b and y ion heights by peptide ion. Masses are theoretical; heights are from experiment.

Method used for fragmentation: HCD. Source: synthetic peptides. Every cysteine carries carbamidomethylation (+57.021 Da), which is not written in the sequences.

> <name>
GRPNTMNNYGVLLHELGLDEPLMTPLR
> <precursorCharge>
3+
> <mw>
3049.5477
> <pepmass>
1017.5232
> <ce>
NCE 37
mz	rel. int.	Annotation
175.119	31	y1+
214.130	16	b2+
288.203	3	y2+
385.256	28	y3+
425.226	7	b4+
443.203	9	b8++
486.303	15	y4+
524.735	11	b9++
526.273	3	b5+
553.246	29	b10++
602.780	36	b11++
617.344	11	y5+
657.314	10	b6+
659.322	15	b12++
715.864	4	b13++
730.428	4	y6+
771.357	13	b7+
784.394	18	b14++
810.924	11	y14++
827.481	100	y7+
848.915	42	b15++
885.400	22	b8+
905.457	9	b16++
933.968	13	b17++
956.523	92	y8+
1048.023	6	b19++
1071.550	39	y9+
1105.484	52	b10+
1112.544	6	b20++
1140.606	3	y20++
1184.634	16	y10+
1204.553	59	b11+
1217.613	3	b22++
1241.656	76	y11+
1317.637	47	b12+
1354.740	72	y12+
1430.721	68	b13+
1483.782	43	y13+
1620.841	25	y14+

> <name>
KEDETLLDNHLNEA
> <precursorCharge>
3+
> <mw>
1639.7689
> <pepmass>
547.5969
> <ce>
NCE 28
mz	rel. int.	Annotation
219.098	6	y2+
373.172	4	b3+
502.214	9	b4+
583.283	6	y5+
598.283	28	b10++
603.262	50	b5+
654.825	14	b11++
697.326	6	y6+
711.847	75	b12++
716.346	100	b6+
776.368	73	b13++
812.353	26	y7+
829.430	10	b7+
925.437	17	y8+
944.457	7	b8+
1058.500	7	b9+

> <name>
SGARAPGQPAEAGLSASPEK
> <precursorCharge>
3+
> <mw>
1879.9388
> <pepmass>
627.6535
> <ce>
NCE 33
mz	rel. int.	Annotation
147.113	18	y1+
373.208	20	y3+
443.236	11	b5+
447.233	13	b10++
460.240	13	y4+
511.754	10	b11++
531.277	15	y5+
547.273	10	b12++
578.796	21	y12++
618.309	26	y6+
725.369	100	b8+
731.393	12	y7+
788.415	34	y8+
859.452	24	y9+
988.495	20	y10+
1059.532	11	y11+
1156.584	18	y12+

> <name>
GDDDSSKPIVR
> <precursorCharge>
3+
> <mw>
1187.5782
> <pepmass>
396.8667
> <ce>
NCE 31
mz	rel. int.	Annotation
173.056	14	b2+
175.119	17	y1+
242.666	11	y4++
274.187	10	y2+
306.713	3	y5++
350.229	2	y6++
387.271	9	y3+
393.745	12	y7++
451.259	12	y8++
484.324	100	y4+
508.772	14	y9++
566.286	3	y10++
612.419	9	y5+
699.451	10	y6+
786.483	5	y7+

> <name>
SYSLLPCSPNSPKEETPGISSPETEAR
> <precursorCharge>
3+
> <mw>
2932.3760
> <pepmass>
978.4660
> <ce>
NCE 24
mz	rel. int.	Annotation
175.119	2	y1+
246.156	2	y2+
251.103	4	b2+
338.135	5	b3+
375.199	2	y3+
451.219	10	b4+
476.246	1	y4+
564.303	9	b5+
572.286	9	y11++
622.810	1	y12++
702.342	2	y6+
789.374	2	y7+
864.426	2	y16++
876.406	5	y8+
908.418	1	b8+
989.490	1	y9+
1013.490	6	y19++
1046.511	1	y10+
1057.006	4	y20++
1137.021	2	y21++
1143.564	8	y11+
1185.547	100	y22++
1242.090	9	y23++
1244.612	2	y12+
1298.632	1	y24++
1342.148	3	y25++
1373.654	1	y13+
1790.827	1	b16+

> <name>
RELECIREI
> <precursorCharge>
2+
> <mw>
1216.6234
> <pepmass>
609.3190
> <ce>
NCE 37
mz	rel. int.	Annotation
132.102	15	y1+
264.642	7	b4++
286.151	21	b2+
344.658	9	b5++
399.235	16	b3+
417.246	18	y3+
479.250	68	b7++
528.278	90	b4+
543.772	23	b8++
688.308	100	b5+
690.360	43	y5+
801.392	55	b6+
819.403	67	y6+
932.487	63	y7+
1061.530	59	y8+

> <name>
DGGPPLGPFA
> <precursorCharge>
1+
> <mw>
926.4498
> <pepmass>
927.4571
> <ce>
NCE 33
mz	rel. int.	Annotation
173.056	1	b2+
230.077	6	b3+
237.123	6	y2+
327.130	17	b4+
334.176	25	y3+
391.198	22	y4+
424.183	25	b5+
504.282	2	y5+
537.267	51	b6+
594.288	54	b7+
601.334	29	y6+
691.341	4	b8+
698.387	100	y7+
755.409	11	y8+
812.430	4	y9+
838.409	5	b9+

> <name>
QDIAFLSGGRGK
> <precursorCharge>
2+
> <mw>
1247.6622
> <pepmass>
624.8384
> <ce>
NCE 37
mz	rel. int.	Annotation
147.113	4	y1+
204.134	4	y2+
244.093	79	b2+
281.159	1	y6++
337.701	2	y7++
357.177	37	b3+
360.235	1	y3+
417.257	4	y4+
428.214	9	b4+
446.754	2	y9++
474.278	27	y5+
503.296	1	y10++
551.786	5	b11++
560.809	1	y11++
561.310	100	y6+
575.282	2	b5+
674.394	87	y7+
821.463	77	y8+
892.500	81	y9+
1005.584	26	y10+
1120.611	8	y11+

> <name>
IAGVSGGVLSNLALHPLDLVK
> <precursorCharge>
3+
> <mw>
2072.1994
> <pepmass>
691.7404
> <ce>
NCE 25
mz	rel. int.	Annotation
147.113	2	y1+
185.128	19	b2+
242.150	20	b3+
246.181	1	y2+
341.218	20	b4+
359.265	3	y3+
411.248	1	y7++
428.250	5	b5+
467.790	1	y8++
474.292	1	y4+
485.272	2	b6+
503.308	1	y9++
542.293	1	b7+
559.850	1	y10++
616.872	2	y11++
641.362	3	b8+
660.388	8	y12++
684.429	9	y6+
695.396	1	b15++
716.930	17	y13++
754.446	1	b9+
766.464	4	y14++
794.975	11	y15++
821.488	5	y7+
823.485	33	y16++
857.978	3	b18++
867.001	100	y17++
914.520	1	b19++
916.536	4	y18++
934.572	2	y8+
945.046	36	y19++
955.521	1	b11+
964.054	1	b20++
980.565	8	y20++
1005.609	4	y9+
1068.605	1	b12+
1118.693	1	y10+
1232.736	1	y11+
1319.768	2	y12+
1432.852	1	y13+

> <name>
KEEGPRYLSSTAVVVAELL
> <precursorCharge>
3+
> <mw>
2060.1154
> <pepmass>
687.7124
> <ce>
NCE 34
mz	rel. int.	Annotation
132.102	30	y1+
245.186	45	y2+
258.145	2	b2+
374.229	2	y3+
387.187	2	b3+
444.209	3	b4+
445.266	1	y4+
487.259	1	b8++
530.775	1	b9++
574.291	1	b10++
624.815	5	b11++
660.333	50	b12++
697.363	4	b6+
709.867	100	b13++
759.402	68	b14++
808.936	15	b15++
844.454	9	b16++
860.426	3	b7+
908.976	4	b17++
973.510	2	b8+
1319.659	2	b12+

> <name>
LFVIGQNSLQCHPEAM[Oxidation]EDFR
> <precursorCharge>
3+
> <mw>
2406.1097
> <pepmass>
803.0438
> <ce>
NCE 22
mz	rel. int.	Annotation
175.119	4	y1+
261.160	62	b2+
322.187	13	y2+
360.228	61	b3+
437.214	2	y3+
473.312	12	b4+
530.334	5	b5+
654.261	5	y10++
658.392	3	b6+
718.290	4	y11++
774.832	6	y12++
818.348	14	y13++
875.370	18	y14++
939.399	13	y15++
967.910	100	y16++
1010.425	6	y8+
1024.452	55	y17++
1073.986	20	y18++